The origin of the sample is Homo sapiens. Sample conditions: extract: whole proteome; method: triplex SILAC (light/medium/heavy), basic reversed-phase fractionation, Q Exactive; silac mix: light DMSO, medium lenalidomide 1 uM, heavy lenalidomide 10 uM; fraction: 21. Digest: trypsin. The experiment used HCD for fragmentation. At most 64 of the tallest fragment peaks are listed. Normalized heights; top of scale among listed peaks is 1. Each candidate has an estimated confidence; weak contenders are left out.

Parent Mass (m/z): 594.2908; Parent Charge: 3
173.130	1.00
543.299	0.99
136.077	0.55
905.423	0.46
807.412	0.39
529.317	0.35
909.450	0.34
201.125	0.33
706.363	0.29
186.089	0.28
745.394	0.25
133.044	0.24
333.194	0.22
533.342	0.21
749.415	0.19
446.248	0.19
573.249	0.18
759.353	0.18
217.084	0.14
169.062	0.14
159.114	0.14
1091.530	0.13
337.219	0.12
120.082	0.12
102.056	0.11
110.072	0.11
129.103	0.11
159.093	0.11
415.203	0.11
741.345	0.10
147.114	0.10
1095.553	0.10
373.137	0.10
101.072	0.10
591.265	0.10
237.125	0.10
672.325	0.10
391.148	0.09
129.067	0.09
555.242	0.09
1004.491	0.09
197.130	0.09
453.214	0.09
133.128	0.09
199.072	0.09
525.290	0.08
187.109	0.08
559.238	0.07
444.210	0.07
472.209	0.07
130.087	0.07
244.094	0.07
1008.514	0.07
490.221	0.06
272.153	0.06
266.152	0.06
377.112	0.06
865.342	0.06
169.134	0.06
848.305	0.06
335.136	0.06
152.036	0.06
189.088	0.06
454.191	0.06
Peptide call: TVSSSEVSVC[+57.0215]SEPVWK
Match confidence: almost certain
Lower-ranked matches: none
Mods: carbamidomethylation on C10
Elemental formula: C76H121N19O28S
Error: +8.8 ppm
Taxon: Homo sapiens
Observed mass: 1779.851 Da
Order not shown by the fragments: T1-V2, S3-E6, S11-E12, P13-V14
Ion assignments: 147.114 [y1], 333.194 [y2], 529.317 [y4], 745.394 [y6], 905.423 [y7], 453.214 [y7 2+], 1004.491 [y8], 1091.530 [y9], 201.125 [b2], 591.265 [b6], 129.103 [y1-H2O], 130.087 [y1-NH3], 444.210 [b5-H2O], 573.249 [b6-H2O], 672.325 [b7-H2O], 759.353 [b8-H2O], 173.130 [a2], 377.112 [internal C[+57.0215]SE], 391.148 [internal SSSE], 102.056 [imm. E], 133.044 [imm. C(cam)], 159.093 [imm. W]